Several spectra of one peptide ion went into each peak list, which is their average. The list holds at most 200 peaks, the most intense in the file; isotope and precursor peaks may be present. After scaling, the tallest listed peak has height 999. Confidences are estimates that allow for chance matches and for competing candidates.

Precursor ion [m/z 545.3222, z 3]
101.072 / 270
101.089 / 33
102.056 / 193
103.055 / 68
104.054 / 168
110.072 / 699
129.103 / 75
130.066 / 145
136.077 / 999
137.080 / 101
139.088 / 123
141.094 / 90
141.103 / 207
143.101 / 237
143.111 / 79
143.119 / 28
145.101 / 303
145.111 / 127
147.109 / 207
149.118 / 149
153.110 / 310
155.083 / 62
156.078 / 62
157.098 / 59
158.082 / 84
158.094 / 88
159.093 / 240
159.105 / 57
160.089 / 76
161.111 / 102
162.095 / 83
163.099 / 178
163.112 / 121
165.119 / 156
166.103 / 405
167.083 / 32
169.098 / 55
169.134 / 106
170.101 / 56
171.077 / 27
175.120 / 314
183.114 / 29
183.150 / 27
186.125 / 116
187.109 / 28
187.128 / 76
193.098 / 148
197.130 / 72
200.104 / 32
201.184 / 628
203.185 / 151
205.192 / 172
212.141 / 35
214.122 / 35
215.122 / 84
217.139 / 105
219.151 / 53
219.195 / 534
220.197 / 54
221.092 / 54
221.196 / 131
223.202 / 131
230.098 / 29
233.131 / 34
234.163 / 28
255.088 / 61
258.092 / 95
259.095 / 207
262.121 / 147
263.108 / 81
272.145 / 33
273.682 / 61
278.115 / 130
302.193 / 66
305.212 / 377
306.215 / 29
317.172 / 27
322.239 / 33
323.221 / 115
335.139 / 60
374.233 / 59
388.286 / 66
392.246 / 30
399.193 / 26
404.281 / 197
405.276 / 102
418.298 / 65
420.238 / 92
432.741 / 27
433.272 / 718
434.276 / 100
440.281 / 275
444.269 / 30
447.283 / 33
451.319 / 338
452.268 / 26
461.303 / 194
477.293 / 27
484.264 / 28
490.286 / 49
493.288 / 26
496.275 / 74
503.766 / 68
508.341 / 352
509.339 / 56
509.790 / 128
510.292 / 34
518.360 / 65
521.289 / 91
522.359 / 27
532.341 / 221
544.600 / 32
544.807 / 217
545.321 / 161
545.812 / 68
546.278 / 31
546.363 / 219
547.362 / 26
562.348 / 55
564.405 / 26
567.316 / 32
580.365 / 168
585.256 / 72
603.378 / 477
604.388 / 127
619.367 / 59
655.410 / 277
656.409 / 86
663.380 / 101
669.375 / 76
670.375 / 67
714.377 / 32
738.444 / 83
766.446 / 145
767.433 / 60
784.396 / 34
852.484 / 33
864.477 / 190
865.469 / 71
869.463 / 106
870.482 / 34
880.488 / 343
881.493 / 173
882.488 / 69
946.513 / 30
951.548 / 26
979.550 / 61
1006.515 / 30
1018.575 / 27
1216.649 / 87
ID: (itraq8)-QLGYNVFK(itraq8)G
Confidence: confident
Other contenders: none
Modified residues: an iTRAQ 8-plex tag on the N-terminus and an iTRAQ 8-plex tag on K8
Elemental formula: C62[13C]14H120N18[15N]2O19
Protein match: Glutaminase 1 (glsA1, P77454)
Protein positions: 302-310
Interpreted peaks:
508.34	y2
655.41	y3
433.27	b1
603.38	b3
766.45	b4
880.49	b5
979.55	b6
405.28	a1
518.36	a2
738.44	a4
852.48	a5
951.55	a6
545.32	p^3
335.14	GYN internal
101.07	imm Q
136.08	imm Y
305.21	tag ion
137.08	imm Y isotope
306.22	tag ion isotope
434.28	b1 isotope
509.34	y2 isotope
604.39	b3 isotope
656.41	y3 isotope
881.49	b5 isotope
882.49	b5 2nd isotope

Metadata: Taxon: Escherichia coli. The peptide ions were fragmented by HCD.